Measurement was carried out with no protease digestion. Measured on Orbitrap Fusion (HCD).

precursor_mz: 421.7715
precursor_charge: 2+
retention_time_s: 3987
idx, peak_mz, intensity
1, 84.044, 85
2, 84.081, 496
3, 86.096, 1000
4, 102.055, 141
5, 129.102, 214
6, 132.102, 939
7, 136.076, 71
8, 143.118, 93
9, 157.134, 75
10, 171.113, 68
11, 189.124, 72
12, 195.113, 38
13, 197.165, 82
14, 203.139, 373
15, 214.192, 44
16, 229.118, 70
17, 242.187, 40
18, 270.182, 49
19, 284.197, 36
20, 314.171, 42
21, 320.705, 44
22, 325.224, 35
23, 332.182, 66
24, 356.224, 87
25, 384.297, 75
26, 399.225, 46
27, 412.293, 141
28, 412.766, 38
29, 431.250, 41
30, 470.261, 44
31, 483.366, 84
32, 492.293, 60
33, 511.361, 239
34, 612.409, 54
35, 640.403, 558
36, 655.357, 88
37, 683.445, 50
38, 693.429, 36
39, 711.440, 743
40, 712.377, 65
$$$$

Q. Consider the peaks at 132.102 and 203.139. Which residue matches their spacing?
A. The interval measures 71.037 and matches alanine (A), residue mass 71.037.

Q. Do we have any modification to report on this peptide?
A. Modifications to report: none.

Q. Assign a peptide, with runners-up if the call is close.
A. KIGLVEAL
Reliability: 99%

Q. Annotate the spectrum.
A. 84.044 (imm E-H2O), 84.081 (imm K-NH3), 86.096 (imm L/I), 102.055 (imm E), 132.102 (y1), 143.118 (internal-IG-CO), 171.113 (internal-IG), 203.139 (y2), 214.192 (a2), 229.118 (internal-VE), 242.187 (b2), 270.182 (internal-GLV), 284.197 (internal-IGL), 314.171 (y3-H2O), 320.705 (b6 2+), 332.182 (y3), 356.224 (b7 2+), 384.297 (a4), 399.225 (internal-GLVE), 412.293 (b4), 412.766 (p-H2O 2+), 431.250 (y4), 483.366 (a5), 511.361 (b5), 612.409 (a6), 640.403 (b6), 683.445 (a7), 693.429 (b7-H2O), 711.440 (b7)